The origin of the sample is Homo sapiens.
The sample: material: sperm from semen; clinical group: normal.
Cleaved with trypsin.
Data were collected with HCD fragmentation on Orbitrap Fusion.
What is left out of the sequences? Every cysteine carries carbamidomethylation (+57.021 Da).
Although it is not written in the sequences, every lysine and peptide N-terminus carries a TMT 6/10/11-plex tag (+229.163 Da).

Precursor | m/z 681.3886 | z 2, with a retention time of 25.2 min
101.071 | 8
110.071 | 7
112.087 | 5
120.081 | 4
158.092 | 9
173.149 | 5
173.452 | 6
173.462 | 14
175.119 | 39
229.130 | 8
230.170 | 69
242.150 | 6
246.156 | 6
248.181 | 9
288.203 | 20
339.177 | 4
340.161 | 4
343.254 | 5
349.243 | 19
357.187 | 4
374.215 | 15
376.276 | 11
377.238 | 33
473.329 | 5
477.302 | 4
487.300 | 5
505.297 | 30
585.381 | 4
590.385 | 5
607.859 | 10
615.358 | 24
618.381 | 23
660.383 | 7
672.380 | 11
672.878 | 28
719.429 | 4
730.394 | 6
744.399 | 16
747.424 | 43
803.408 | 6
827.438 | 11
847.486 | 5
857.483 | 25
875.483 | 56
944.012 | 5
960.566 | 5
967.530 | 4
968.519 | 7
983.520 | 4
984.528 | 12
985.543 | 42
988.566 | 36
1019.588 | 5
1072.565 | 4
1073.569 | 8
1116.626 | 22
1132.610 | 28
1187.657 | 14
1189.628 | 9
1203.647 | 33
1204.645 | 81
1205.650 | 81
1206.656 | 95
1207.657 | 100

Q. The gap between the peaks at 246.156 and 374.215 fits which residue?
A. The spacing comes out at 128.059. That corresponds to glutamine (Q), residue mass 128.059.

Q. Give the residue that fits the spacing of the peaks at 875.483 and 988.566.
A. Subtraction gives 113.083, which matches the residue mass of leucine or isoleucine (L/I) (113.084).

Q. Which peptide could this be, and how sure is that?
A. FQLEQLQAR, high, 99%

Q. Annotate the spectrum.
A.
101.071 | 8 immonium Q
110.071 | 7 unknown
112.087 | 5 immonium R-NH3
120.081 | 4 immonium F
158.092 | 9 y1-NH3
173.149 | 5 unknown
173.452 | 6 unknown
173.462 | 14 unknown
175.119 | 39 y1
229.130 | 8 y2-NH3
230.170 | 69 tag ion
242.150 | 6 internal-QL
246.156 | 6 y2
248.181 | 9 unknown
288.203 | 20 unknown
339.177 | 4 unknown
340.161 | 4 unknown
343.254 | 5 unknown
349.243 | 19 a1
357.187 | 4 y3-NH3
374.215 | 15 y3
376.276 | 11 unknown
377.238 | 33 b1
473.329 | 5 unknown
477.302 | 4 a2
487.300 | 5 y4
505.297 | 30 b2
585.381 | 4 unknown
590.385 | 5 a3
607.859 | 10 unknown
615.358 | 24 y5
618.381 | 23 b3
660.383 | 7 unknown
672.380 | 11 prec-H2O 2+
672.878 | 28 prec-NH3 2+
719.429 | 4 a4
730.394 | 6 b4-NH3
744.399 | 16 y6
747.424 | 43 b4
803.408 | 6 unknown
827.438 | 11 unknown
847.486 | 5 a5
857.483 | 25 y7
875.483 | 56 b5
944.012 | 5 unknown
960.566 | 5 a6
967.530 | 4 y8-H2O
968.519 | 7 y8-NH3
983.520 | 4 unknown
984.528 | 12 unknown
985.543 | 42 y8
988.566 | 36 b6
1019.588 | 5 unknown
1072.565 | 4 unknown
1073.569 | 8 unknown
1116.626 | 22 b7
1132.610 | 28 unknown
1187.657 | 14 b8
1189.628 | 9 unknown
1203.647 | 33 unknown
1204.645 | 81 unknown
1205.650 | 81 unknown
1206.656 | 95 unknown
1207.657 | 100 unknown

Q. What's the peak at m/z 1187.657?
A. Peak at m/z 1187.657, assigned b8: the first 8 residues (FQLEQLQA), charge 1+.

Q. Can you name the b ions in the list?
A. b1, b2, b3, b4, b5, b6, b7 and b8.

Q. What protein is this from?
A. Izumo sperm-egg fusion protein 2 (IZUMO2, Q6UXV1), residues 44 to 52.

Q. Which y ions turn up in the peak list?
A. y1, y2, y3, y4, y5, y6, y7 and y8.